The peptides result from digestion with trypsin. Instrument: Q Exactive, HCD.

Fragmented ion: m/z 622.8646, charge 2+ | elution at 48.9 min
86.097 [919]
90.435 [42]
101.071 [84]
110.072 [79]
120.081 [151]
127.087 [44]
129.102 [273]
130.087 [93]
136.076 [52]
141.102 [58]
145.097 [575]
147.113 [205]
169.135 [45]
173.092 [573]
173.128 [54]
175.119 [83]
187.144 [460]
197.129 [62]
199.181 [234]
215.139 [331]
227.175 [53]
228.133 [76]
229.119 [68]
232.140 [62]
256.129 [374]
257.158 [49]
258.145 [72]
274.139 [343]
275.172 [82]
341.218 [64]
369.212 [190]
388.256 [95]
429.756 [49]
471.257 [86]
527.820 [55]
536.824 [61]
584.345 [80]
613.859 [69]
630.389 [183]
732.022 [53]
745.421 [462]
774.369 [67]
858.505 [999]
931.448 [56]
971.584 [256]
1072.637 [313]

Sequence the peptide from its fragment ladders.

Given a precursor m/z of 622.8646 and a charge of 2+, the neutral mass equals 1243.715 Da.

Beginning at water plus a proton (19.018), read the y ions from the C-terminus:
y1 147.113: +128.095 = K
y2 275.172: +128.059 = Q
y3 388.256: +113.084 = L/I
y? 630.389: +242.133 = a mass that would fit E + L/I, or K + N
y? 745.421: +115.032 = D
y? 858.505: +113.084 = L/I
y? 971.584: +113.079 = L/I
y? 1072.637: +101.053 = T
From the final y ion to the whole peptide (MH+): 172.08 = a mass that would fit A + T

Take a proton (1.007) as the start and read the b series from the N-terminus:
b2 173.092: +172.085 = a mass that would fit A + T
b3 274.139: +101.047 = T

That gives [172.085]TLLD[242.133]LQK; these steps do not settle the rest. Any L could be I.

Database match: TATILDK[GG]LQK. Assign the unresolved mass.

TA weighs 172.085, for the gap of 172.085.
K[GG] weighs 242.138, for the gap of 242.133.
Whole peptide: calculated 1243.714 Da, measured 1243.715.

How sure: high, 99%
Interpreted peaks:
86.10  L/I immonium
101.07  Q immonium
129.10  y1-H2O
130.09  y1-NH3
145.10  a2
147.11  y1
173.09  b2
187.14  internal TI-CO
197.13  internal TI-H2O
199.18  internal IL-CO
215.14  internal TI
227.18  internal IL
229.12  internal LD
256.13  b3-H2O
258.15  y2-NH3
274.14  b3
275.17  y2
369.21  b4-H2O
388.26  y3
429.76  y6^2+
471.26  internal LDK[GG]
527.82  y8-H2O^2+
536.82  y8^2+
584.35  internal ILDK[GG]
613.86  precursor-H2O^2+
630.39  y4
745.42  y5
858.51  y6
971.58  y7
1072.64  y8